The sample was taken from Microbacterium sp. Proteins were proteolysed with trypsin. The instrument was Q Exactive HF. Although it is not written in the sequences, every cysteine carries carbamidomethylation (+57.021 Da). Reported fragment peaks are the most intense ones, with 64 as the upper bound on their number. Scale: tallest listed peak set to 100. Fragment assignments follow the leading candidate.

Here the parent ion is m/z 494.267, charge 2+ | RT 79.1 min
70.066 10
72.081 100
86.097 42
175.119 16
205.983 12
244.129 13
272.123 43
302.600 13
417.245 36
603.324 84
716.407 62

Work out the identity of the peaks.
y1 +R at 175.12, y3 +IE at 417.25, y4 +W at 603.32, y5 +I at 716.41, b3 +DGV at 272.12, a3 at 244.13, imm V at 72.08, imm L/I at 86.10

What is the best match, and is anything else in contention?
DGVIWIER (prob. 0.99)